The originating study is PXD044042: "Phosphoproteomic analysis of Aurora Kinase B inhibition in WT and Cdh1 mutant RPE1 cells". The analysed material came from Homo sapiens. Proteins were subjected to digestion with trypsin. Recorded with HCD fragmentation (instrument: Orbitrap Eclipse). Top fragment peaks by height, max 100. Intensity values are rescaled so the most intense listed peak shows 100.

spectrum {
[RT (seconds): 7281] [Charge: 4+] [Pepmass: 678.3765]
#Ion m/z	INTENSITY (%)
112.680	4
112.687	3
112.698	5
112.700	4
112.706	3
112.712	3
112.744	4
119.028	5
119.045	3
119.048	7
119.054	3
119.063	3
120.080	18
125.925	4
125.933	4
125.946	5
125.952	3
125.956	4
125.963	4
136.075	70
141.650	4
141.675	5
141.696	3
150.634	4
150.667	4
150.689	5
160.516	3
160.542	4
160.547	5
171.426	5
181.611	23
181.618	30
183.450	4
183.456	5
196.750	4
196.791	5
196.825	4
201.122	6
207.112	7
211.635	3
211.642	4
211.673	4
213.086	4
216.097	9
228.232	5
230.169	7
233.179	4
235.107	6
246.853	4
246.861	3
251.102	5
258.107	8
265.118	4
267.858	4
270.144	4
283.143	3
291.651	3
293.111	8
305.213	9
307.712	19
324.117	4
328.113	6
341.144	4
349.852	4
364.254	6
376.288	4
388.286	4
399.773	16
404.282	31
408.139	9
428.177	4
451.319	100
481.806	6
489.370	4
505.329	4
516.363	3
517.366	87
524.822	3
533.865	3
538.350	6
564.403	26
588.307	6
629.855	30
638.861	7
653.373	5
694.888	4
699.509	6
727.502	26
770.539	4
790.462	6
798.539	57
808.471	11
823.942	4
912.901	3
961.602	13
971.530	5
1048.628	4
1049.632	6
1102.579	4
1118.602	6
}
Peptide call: [TMTpro]-VLPLAYSQETVSFYEDLK[TMTpro]
Estimated confidence: secure, 99%
Also possible: none
Modified residues: a TMTpro tag on the N-terminus and a TMTpro tag on K18
Formula: C114[13C]14H198N22[15N]4O37
Precursor error: +0.2 ppm
Share of listed intensity explained: 58%
Bond coverage: 11 of 17
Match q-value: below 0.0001
Protein: Multiple inositol polyphosphate phosphatase 1 (MINPP1, Q9UNW1)
Species: Homo sapiens
What each peak is: 120.080: immonium F; 136.075: immonium Y; 201.122: internal TV; 207.112: internal AY-28; 216.097: internal SQ; 235.107: internal AY; 251.102: internal YS; 258.107: internal QE; 265.118: internal YE-28; 293.111: internal YE; 305.213: tag ion; 376.288: a1; 404.282: b1; 408.139: internal YED; 451.319: y1; 489.370: a2; 517.366: b2; 564.403: y2; 699.509: a4; 727.502: b4; 770.539: a5; 790.462: y4-18; 798.539: b5; 808.471: y4; 961.602: b6; 971.530: y5; 1048.628: b7; 1049.632: b7 M+1; 1118.602: y6